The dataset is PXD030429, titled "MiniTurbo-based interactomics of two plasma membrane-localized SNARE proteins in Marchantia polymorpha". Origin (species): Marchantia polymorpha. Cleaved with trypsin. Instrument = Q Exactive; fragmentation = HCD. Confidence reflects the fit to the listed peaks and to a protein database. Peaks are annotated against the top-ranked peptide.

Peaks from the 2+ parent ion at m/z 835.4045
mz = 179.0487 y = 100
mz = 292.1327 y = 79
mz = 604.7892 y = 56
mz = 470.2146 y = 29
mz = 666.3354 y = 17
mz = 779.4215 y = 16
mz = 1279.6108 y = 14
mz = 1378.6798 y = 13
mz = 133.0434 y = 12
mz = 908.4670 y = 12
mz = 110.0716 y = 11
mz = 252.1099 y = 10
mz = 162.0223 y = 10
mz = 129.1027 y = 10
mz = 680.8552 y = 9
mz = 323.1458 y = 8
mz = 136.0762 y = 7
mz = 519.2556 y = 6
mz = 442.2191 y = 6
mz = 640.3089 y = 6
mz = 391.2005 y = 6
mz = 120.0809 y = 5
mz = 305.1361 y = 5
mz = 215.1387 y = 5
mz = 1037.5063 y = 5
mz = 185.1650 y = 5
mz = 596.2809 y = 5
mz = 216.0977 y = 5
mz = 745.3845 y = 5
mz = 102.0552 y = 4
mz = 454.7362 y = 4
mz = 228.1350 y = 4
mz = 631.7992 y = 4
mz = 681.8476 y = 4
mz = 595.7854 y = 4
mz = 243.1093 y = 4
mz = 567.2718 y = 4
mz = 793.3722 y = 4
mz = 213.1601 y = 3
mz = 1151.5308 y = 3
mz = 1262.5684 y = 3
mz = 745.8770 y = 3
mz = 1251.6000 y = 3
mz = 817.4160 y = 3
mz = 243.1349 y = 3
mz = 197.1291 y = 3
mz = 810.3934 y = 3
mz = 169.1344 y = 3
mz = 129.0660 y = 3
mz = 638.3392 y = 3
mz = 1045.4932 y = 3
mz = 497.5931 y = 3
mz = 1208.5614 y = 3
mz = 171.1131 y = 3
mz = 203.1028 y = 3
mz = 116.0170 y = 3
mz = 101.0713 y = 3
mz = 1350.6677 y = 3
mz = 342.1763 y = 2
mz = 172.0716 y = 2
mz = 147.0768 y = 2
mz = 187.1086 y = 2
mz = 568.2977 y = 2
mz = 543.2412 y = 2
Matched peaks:
y1 179.05
y2 292.13
y3 391.20
y5 519.26
b2 252.11
b3 323.15
b4 470.21
b5 567.27
b6 666.34
b7 779.42
b8 908.47
b8++ 454.74
b9 1037.51
b11 1208.56
b11++ 604.79
b12 1279.61
b12++ 640.31
b13 1378.68
b3-H2O 305.14
b11-H2O++ 595.79
b11-NH3++ 596.28
b12-NH3 1262.57
b12-NH3++ 631.80
a4 442.22
a6 638.34
internal GA-CO 101.07
internal GA 129.07
internal PV-CO 169.13
internal AV 171.11
internal NG 172.07
internal VL-CO 185.17
internal PV 197.13
internal VL 213.16
internal LE-CO 215.14
internal GAV 228.14
internal NGA 243.11
internal LE 243.13
internal NGAV 342.18
internal PVLEE 568.30
imm E 102.06
imm H 110.07
imm F 120.08
imm C(cam) 133.04
Candidates: {"HNAFPVLEENGAVLC[Carbamidomethyl]": "99%"}
Modified residues: carbamidomethylation on C15
Chemical formula: C73H112N20O23S
Theoretical neutral mass: 1668.7930 Da
Share of listed intensity explained: 85%
Specificity: one end was not made by the enzyme